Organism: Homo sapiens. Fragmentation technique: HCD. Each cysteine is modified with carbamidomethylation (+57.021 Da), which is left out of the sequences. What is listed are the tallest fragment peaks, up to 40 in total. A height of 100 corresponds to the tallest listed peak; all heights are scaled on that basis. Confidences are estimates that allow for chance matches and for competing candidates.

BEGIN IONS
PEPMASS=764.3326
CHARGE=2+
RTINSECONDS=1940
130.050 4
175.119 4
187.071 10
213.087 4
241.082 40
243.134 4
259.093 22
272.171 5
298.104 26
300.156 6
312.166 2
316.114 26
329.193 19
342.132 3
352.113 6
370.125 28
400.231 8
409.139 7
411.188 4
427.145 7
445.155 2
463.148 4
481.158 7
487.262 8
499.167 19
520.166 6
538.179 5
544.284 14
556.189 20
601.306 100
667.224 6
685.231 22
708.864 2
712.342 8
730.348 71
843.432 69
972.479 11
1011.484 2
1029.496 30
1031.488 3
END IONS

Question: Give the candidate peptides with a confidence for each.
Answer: (pyro)-QEEEGELEGGSAGPR
ID confidence: 99%

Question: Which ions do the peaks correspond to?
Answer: y7 601.306, y8 730.348, y9 843.432, b2 241.082, y11 1029.496, b3 370.125, internal-EEG-H2O 298.104, internal-EEG 316.114, internal-EE 259.093, b6 685.231, b5 556.189, b4 499.167, y3 329.193, y6 544.284, y10 972.479, internal-EG 187.071, y5 487.262, y4 400.231, y8-H2O 712.342, b4-H2O 481.158, internal-GEL 300.156, b6-H2O 667.224, b3-H2O 352.113, b5-H2O 538.179, y2 272.171, y1 175.119, internal-EL 243.134, a2 213.087, a3 342.132, internal-EEEG 445.155, y3-NH3 312.166, y11-H2O 1011.484